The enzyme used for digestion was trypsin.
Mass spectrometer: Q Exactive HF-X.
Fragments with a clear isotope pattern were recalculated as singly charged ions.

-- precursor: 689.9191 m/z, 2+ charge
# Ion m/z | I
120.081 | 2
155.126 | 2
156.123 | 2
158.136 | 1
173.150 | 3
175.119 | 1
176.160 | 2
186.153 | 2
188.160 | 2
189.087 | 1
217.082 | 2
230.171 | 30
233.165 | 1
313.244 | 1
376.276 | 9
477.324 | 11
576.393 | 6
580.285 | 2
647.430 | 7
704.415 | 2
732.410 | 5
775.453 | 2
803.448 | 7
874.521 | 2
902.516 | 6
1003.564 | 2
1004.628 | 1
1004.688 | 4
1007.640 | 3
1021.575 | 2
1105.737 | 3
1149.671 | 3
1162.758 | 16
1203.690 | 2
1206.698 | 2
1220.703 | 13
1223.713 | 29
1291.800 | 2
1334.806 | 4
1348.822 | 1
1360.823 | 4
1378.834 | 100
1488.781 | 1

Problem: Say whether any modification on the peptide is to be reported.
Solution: Yes, the following: a TMT 6/10/11-plex tag on K2 and a TMT 6/10/11-plex tag on K9.

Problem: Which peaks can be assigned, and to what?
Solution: 1378.834 -> prec; 230.171 -> cleaved tag; 477.324 -> y2; 376.276 -> y1; 647.430 -> y4; 803.448 -> b6; 902.516 -> b7; 576.393 -> y3; 732.410 -> b5; 775.453 -> a6; 1003.564 -> b8; 704.415 -> a5; 1291.800 -> y8; 874.521 -> a7

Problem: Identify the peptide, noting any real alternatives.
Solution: SK[+229.1629]AESAVTK[+229.1629]
Confidence: 0.99

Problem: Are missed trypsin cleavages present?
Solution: After K2; 1 in total.